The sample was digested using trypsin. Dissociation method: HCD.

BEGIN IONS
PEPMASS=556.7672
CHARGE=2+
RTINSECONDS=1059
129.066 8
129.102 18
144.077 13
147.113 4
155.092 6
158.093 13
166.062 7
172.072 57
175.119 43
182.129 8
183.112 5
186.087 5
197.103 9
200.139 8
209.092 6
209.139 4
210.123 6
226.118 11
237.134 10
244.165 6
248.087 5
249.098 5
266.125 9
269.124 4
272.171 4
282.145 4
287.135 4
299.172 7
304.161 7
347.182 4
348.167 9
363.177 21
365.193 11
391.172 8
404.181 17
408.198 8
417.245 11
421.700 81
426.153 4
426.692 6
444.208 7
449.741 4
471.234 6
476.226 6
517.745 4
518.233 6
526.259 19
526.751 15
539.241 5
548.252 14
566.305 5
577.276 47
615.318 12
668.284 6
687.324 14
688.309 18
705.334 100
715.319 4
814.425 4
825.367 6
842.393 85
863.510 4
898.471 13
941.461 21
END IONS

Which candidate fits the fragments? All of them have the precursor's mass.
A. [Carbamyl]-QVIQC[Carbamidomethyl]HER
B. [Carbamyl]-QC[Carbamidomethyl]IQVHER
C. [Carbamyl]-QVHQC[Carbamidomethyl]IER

Answer: C
The counts of b and y ions that match are 7 for A, 5 for B and 11 for C.

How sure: 99%
Peak labels: 144.077 (a1); 158.093 (y1-NH3); 172.072 (b1); 175.119 (y1); 209.139 (VH-CO internal); 237.134 (VH internal); 266.125 (HQ internal); 287.135 (y2-NH3); 304.161 (y2); 365.193 (VHQ internal); 391.172 (b3-NH3); 408.198 (b3); 417.245 (y3); 421.700 (y6(2+)); 426.153 (HQC[Carbamidomethyl] internal); 471.234 (y7(2+)); 539.241 (HQC[Carbamidomethyl]I internal); 548.252 (p-NH3(2+)); 577.276 (y4); 687.324 (y5-H2O); 688.309 (y5-NH3); 705.334 (y5); 825.367 (y6-NH3); 842.393 (y6); 941.461 (y7)